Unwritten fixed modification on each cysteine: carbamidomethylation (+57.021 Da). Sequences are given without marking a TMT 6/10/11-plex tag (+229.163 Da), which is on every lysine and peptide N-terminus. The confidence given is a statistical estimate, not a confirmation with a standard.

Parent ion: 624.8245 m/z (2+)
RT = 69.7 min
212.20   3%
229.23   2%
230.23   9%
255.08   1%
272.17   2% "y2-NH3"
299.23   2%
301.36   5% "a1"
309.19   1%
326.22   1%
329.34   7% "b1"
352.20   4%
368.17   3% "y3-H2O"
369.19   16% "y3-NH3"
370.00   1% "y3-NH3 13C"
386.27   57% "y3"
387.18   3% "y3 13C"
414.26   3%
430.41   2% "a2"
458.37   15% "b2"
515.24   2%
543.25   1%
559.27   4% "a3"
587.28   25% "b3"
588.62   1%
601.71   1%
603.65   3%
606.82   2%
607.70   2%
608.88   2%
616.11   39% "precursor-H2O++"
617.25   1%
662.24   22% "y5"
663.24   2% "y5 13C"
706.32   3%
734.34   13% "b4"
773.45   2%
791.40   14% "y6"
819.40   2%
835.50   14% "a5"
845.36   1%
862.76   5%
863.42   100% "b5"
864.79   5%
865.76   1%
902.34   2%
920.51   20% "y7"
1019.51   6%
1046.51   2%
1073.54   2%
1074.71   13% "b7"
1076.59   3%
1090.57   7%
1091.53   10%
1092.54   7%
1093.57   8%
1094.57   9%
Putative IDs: {"VEEFEPNR": 0.99}
Formula: C52[13C]4H86N13[15N]O18; Monoisotopic mass: 1247.6349 Da; Share of listed intensity explained: 76%; Backbone bonds with an ion: 6 of 7; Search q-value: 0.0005; Protein's organism: Paratrimastix pyriformis; Order not fixed by the main ion series: P6-N7

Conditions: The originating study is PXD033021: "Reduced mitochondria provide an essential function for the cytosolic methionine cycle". Species sampled: Paratrimastix pyriformis. Sample details: material: cells; tmt channels: differential centrifugation subcellular fractions (LOPIT). The protease here was trypsin. Fragmentation was carried out by CID, with Orbitrap Fusion as the instrument. Fragments were measured at unit resolution, so match them within 0.5 m/z.